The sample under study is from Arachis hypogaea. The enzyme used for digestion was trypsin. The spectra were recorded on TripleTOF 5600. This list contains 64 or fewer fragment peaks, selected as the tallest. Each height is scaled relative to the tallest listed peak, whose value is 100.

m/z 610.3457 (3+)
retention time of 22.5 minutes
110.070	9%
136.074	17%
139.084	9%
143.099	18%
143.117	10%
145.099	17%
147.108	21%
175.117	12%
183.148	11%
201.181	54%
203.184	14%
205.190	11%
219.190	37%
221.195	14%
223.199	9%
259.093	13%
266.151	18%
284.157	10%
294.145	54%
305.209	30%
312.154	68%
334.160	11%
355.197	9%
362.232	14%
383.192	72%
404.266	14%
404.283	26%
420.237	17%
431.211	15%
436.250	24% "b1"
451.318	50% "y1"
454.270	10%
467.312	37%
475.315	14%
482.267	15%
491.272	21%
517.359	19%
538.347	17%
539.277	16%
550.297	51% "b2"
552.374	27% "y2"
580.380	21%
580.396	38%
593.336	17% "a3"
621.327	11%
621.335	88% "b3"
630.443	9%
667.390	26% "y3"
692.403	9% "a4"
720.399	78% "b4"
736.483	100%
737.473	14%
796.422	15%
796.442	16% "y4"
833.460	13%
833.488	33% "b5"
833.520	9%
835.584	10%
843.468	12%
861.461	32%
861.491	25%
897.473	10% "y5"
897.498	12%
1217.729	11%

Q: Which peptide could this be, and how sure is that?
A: (+304.21)-MNAVLVTEDTK(+304.21)
Assignment confidence: 99%